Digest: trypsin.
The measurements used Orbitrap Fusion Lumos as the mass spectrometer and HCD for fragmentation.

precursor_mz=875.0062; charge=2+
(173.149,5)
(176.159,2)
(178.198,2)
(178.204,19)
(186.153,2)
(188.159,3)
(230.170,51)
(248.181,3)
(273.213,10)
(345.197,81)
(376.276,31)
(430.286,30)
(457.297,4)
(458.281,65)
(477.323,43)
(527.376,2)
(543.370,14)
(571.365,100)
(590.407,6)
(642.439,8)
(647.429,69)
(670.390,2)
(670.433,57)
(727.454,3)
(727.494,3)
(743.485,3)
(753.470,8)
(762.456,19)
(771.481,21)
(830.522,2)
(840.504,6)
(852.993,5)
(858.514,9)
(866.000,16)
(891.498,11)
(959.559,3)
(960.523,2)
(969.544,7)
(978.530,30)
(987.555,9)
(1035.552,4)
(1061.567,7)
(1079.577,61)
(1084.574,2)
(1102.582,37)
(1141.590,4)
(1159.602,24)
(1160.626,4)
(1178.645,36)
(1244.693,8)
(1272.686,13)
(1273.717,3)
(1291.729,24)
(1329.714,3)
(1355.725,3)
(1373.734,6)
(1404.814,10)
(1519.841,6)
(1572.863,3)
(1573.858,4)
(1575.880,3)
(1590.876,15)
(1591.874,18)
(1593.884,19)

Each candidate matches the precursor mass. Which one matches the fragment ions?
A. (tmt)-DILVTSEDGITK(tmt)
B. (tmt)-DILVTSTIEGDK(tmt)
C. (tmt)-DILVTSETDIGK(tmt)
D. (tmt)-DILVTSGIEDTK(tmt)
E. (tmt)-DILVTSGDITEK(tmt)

Option A, (tmt)-DILVTSEDGITK(tmt).

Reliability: 99%
Fragment assignments: b3 (571.365) | b1 (345.197) | y4 (647.429) | b2 (458.281) | y8 (1079.577) | b4 (670.433) | intact tag (230.170) | y2 (477.323) | b8 (1102.582) | y9 (1178.645) | y1 (376.276) | a2 (430.286) | y7 (978.530) | y10 (1291.729) | b9 (1159.602) | b5 (771.481) | y5 (762.456) | precursor-18(2+) (866.000) | a3 (543.370) | b10 (1272.686) | y6 (891.498) | y11 (1404.814) | b6 (858.514) | b7 (987.555) | a4 (642.439) | a10 (1244.693) | b5-18 (753.470) | b7-18 (969.544) | y8-18 (1061.567) | y3 (590.407) | b11 (1373.734) | b6-18 (840.504) | y9-18 (1160.626) | b9-18 (1141.590) | y10-18 (1273.717) | a7 (959.559) | a5 (743.485) | b11-18 (1355.725) | y7-18 (960.523) | b8-18 (1084.574) | a6 (830.522)